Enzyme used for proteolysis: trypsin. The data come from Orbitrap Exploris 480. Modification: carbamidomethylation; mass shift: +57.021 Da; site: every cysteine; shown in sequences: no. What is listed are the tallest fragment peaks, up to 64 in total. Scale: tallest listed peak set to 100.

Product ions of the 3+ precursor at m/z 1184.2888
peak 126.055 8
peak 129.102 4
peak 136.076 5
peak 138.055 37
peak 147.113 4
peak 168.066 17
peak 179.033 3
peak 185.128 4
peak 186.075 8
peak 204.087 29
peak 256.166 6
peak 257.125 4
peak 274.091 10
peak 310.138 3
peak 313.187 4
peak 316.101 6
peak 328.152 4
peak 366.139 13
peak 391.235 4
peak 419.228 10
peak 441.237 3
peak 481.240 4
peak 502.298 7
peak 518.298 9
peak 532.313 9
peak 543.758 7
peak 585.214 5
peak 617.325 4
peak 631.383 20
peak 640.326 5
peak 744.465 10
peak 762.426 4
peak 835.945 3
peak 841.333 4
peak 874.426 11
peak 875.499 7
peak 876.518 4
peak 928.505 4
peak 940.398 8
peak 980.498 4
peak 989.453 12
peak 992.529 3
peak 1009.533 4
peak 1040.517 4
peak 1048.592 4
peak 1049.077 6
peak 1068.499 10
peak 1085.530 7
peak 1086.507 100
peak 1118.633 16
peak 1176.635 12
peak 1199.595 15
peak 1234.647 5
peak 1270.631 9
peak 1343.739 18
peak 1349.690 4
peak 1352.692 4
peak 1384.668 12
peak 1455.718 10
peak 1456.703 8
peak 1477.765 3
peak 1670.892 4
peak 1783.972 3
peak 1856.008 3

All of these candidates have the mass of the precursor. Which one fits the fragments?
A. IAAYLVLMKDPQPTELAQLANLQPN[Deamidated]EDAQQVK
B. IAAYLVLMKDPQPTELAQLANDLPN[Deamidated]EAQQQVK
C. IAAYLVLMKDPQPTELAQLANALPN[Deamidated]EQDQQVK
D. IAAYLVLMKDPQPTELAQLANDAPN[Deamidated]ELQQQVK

(C)

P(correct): 98%
Peak annotations:
y1-H2O	129.10
Imm-Y	136.08
y1	147.11
b2	185.13
b3	256.17
int QQ	257.13
int PTE-H2O	310.14
int LAQ	313.19
int PTE	328.15
a4	391.24
b4	419.23
int PTEL	441.24
y4	502.30
b5	532.31
y9(2+)	543.76
int PN[Deamidated]EQD	585.21
y5	617.33
b6	631.38
int PTELAQ	640.33
b7	744.47
b14-H2O(2+)	762.43
b15(2+)	835.95
y7	874.43
b8	875.50
y8	989.45
y9-H2O	1068.50
y9	1086.51
b10	1118.63
b22(2+)	1176.64
y10	1199.60
y11	1270.63
b12	1343.74
y12	1384.67
y13	1455.72
b15	1670.89
b16	1783.97